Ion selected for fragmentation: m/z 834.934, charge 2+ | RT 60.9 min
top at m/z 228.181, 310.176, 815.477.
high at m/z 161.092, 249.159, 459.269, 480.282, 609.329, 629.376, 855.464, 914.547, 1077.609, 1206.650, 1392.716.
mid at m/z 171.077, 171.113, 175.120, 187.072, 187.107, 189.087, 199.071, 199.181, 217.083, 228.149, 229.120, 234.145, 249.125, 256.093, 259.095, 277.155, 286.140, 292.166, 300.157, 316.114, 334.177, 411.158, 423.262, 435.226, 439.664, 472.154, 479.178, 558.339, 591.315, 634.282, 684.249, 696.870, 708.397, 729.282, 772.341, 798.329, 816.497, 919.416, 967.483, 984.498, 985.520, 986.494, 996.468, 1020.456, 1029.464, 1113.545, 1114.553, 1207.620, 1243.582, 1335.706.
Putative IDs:
  YLGEEYVK[Carboxymethyl]AVGNLR - 0.75
Interpreted peaks:
y7	815.477
y6	629.376
y12	1392.716
a2	249.159
y9	1077.609
y8	914.547
y10	1206.650
y4	459.269
y5	558.339
GEE internal	316.114
b2	277.155
y1	175.120
LGE internal	300.157
b3	334.177
GEEY internal	479.178
y11	1335.706

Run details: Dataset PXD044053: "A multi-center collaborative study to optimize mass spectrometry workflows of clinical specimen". Derived from Homo sapiens. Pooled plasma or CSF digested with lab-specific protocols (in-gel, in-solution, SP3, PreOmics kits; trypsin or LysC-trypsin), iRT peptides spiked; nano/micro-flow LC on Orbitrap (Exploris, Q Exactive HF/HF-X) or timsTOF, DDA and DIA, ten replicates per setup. Digestion protease: trypsin. Fragmentation: HCD.